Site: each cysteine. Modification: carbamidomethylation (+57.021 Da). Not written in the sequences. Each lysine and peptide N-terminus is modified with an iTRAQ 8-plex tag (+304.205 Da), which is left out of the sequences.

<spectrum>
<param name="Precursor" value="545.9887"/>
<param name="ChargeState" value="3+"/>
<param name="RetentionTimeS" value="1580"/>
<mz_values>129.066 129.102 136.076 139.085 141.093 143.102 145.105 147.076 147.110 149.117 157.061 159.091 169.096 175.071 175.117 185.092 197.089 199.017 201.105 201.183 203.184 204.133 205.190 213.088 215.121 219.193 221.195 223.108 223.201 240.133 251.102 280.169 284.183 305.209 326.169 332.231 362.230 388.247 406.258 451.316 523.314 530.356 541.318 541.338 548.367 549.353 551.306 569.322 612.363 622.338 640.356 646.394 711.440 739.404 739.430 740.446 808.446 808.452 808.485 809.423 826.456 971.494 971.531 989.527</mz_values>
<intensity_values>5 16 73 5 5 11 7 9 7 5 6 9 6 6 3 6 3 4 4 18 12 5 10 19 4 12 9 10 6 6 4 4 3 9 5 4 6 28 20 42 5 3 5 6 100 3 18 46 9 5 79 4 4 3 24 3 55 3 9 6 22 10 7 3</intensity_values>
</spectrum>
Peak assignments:
* 451.316 = y1 +K
* 548.367 = y2 +P
* 406.258 = b1 +T
* 569.322 = b2 +Y
* 640.356 = b3 +A
* 739.430 = b4 +V
* 826.456 = b5 +S
* 989.527 = b6 +Y
* 530.356 = y2-H2O
* 551.306 = b2-H2O
* 808.452 = b5-H2O
* 612.363 = a3
* 223.108 = int. SY-CO
* 251.102 = int. SY
* 136.076 = Imm-Y
* 305.209 = tag ion
Top candidate: TYAVSYVPK (0.99)
Modifications: only the fixed ones | Molecular formula: C63[13C]14H122N16[15N]2O20 | Calculated mass: 1634.9493 Da | Error: -3.1 ppm | Share of listed intensity explained: 54% | Protein's organism: Felis catus | Precursor neutral mass: 1634.944 Da | Order not fixed by the main ion series: none

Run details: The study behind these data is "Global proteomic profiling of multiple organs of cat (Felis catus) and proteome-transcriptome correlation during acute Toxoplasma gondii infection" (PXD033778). Derived from Felis catus. Sample details: time: 7 days post-infection. Protease: trypsin. Instrument of acquisition: TripleTOF 5600.